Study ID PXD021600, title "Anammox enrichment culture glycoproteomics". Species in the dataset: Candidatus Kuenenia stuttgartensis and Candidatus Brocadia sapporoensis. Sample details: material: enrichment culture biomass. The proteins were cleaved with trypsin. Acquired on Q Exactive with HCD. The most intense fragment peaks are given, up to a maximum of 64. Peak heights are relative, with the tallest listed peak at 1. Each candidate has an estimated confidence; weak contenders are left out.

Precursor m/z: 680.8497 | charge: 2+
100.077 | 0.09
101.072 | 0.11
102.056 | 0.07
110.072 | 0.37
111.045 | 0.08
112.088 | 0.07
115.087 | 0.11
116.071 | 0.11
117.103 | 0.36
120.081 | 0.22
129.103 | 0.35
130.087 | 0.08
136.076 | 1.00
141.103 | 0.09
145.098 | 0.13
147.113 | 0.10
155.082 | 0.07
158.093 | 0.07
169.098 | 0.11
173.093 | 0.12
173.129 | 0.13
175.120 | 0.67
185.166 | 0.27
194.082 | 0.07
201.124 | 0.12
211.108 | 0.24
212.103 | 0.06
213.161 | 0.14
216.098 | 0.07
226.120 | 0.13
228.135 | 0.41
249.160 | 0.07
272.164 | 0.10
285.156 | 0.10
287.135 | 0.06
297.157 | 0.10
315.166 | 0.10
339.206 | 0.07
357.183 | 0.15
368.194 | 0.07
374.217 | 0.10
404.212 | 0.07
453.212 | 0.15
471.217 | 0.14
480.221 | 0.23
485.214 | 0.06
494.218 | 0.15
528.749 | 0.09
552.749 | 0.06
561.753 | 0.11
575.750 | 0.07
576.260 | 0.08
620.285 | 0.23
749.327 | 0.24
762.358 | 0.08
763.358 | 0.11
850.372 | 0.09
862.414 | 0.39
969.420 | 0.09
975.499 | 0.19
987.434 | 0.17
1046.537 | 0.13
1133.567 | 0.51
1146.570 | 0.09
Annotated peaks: 175.120 [y1 +R], 620.285 [y5], 749.327 [y6 +E], 862.414 [y7 +L], 975.499 [y8 +L], 1046.537 [y9 +A], 1133.567 [y10 +S], 228.135 [b2 +VQ], 315.166 [b3 +S], 158.093 [y1-NH3], 211.108 [b2-NH3], 297.157 [b3-H2O], 368.194 [b4-H2O], 272.164 [internal SAL], 287.135 [internal QSA], 101.072 [immonium Q], 102.056 [immonium E], 112.088 [immonium R-NH3]
Leading candidate: VQSALLEAMQDR (99%)
Formula: C56H97N17O20S | Monoisotopic mass: 1359.6816 Da | Precursor error: +2.3 ppm | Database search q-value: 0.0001 | Precursor neutral mass: 1359.685 Da